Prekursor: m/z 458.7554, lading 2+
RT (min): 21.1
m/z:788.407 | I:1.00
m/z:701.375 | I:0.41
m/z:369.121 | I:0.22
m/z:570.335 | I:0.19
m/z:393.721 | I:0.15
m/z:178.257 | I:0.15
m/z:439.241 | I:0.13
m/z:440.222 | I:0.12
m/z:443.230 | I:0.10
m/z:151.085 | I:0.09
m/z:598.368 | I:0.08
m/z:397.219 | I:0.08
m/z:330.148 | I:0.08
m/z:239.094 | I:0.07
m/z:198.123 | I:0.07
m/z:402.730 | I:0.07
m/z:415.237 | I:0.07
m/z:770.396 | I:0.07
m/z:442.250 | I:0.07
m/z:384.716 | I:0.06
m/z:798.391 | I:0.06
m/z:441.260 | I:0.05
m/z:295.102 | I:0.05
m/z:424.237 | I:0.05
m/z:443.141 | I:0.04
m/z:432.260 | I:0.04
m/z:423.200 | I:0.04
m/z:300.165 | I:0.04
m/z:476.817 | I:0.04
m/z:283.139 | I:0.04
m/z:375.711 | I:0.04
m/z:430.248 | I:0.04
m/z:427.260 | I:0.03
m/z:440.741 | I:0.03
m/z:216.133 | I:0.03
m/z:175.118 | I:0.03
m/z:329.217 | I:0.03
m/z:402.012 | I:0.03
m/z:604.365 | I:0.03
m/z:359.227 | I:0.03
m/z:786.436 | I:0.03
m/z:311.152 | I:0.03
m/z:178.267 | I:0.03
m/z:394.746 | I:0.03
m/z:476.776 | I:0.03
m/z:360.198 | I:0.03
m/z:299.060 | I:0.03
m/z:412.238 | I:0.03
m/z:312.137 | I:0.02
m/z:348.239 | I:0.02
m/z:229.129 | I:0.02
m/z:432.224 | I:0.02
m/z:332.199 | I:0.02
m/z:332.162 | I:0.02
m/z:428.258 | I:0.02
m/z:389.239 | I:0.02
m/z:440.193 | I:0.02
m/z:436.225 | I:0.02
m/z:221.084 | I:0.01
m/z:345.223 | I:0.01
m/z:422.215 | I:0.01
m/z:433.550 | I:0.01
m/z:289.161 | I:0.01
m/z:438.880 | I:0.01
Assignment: KSMIPAGGR
Chance of being right: 0.99
Alternative assignments: -
Elemental formula: C38H69N13O11S
Theoretical neutral mass: 915.4960 Da
Intensity explained: 50%
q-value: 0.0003
Protein: Pleckstrin homology-like domain family B member 1 (PHLDB1, Q86UU1)
Position in protein: 142-150
Species: Homo sapiens
Neutral mass: 915.496 Da
Residues the ladder does not order: none
Peak assignments: y1 at 175.118 | y3 at 289.161 | y4 at 360.198 | y5^2 at 229.129 | y6 at 570.335 | y7 at 701.375 | y8 at 788.407 | b2 at 216.133 | y5-17 at 440.222 | y8-18 at 770.396 | b2-18 at 198.123 | b3-17 at 330.148 | b4-18 at 442.250 | b4-17 at 443.230 | internal-PAGG at 283.139 | internal-SMI at 332.162

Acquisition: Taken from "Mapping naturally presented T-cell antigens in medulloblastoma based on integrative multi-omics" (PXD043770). The sample derives from Homo sapiens. Sample conditions: material: brain tumor tissue; clinical group: medulloblastoma; extract: HLA class I immunoprecipitation (W6/32). Take into account that no protease digestion was applied to these peptides. Instrument: Orbitrap Fusion Lumos (fragmentation by CID).